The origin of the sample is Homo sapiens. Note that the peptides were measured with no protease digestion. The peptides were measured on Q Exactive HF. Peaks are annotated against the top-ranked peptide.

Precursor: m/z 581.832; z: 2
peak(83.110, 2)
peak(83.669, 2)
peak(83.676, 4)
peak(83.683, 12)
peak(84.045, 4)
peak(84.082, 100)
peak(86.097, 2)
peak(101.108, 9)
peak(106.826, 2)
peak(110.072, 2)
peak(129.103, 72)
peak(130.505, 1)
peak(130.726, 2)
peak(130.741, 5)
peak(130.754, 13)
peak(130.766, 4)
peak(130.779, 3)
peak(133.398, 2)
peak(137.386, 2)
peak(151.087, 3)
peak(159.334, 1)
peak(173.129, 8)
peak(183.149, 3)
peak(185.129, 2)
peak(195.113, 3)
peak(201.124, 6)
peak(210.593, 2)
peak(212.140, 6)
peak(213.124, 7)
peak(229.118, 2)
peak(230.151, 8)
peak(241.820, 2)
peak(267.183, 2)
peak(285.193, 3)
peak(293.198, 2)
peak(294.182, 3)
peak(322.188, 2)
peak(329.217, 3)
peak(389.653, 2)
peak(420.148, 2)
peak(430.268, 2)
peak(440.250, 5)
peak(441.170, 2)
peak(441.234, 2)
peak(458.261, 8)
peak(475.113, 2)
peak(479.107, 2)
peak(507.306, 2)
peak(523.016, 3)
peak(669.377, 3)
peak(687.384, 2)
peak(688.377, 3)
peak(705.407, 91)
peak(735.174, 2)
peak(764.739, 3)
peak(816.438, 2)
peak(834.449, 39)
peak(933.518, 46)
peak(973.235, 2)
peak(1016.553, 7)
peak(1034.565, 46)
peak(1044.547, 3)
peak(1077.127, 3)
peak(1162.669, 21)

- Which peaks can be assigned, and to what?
  322.188 [y2 +RF] | 507.306 [y4 +GK] | 705.407 [y6 +PT] | 834.449 [y7 +E] | 933.518 [y8 +V] | 1034.565 [y9 +T] | 230.151 [b2 +KT] | 329.217 [b3 +V] | 458.261 [b4 +E] | 688.377 [y6-NH3] | 816.438 [y7-H2O] | 1016.553 [y9-H2O] | 212.140 [b2-H2O] | 213.124 [b2-NH3] | 440.250 [b4-H2O] | 441.234 [b4-NH3] | 101.108 [a1] | 430.268 [a4] | 1162.669 [precursor] | 173.129 [internal TV-CO] | 201.124 [internal TV] | 229.118 [internal VE] | 84.045 [Imm-E-H2O] | 84.082 [Imm-K-NH3]

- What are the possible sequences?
  KTVEPTGKRF
How sure: confident
Next best: none found